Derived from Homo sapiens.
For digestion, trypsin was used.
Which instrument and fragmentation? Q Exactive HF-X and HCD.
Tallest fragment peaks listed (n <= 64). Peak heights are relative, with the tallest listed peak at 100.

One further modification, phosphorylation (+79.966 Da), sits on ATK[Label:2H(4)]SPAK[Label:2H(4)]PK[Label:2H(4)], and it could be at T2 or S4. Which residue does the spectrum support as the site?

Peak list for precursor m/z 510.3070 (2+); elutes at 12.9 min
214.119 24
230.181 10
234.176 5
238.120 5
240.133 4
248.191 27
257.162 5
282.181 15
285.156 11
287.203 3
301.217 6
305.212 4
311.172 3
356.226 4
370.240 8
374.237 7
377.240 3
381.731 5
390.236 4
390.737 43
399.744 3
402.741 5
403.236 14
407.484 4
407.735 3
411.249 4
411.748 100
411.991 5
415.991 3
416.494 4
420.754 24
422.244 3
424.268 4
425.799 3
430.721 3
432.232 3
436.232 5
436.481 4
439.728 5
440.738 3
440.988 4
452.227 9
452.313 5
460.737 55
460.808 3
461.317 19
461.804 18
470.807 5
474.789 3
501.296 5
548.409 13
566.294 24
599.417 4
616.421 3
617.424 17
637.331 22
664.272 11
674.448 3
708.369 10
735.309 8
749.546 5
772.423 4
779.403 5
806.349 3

The modified residue is S4: ATK[Label:2H(4)]S[Phospho]PAK[Label:2H(4)]PK[Label:2H(4)]. Fits S4, not T2: b3+ at 305.212 and y7++ at 424.268.

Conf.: 0.99
Peak labels: 248.191 (y2+), 461.317 (p-H3PO4++), 617.424 (y6-H3PO4+), 548.409 (y5+), 230.181 (y2-H2O+), 374.237 (b4-H3PO4+), 749.546 (y7-H3PO4+), 501.296 (p-H2O++), 305.212 (b3+), 424.268 (y7++), 772.423 (b7+), 474.789 (y8++), 674.448 (b7-H3PO4+), 287.203 (b3-H2O+), 425.799 (y8-H3PO4++)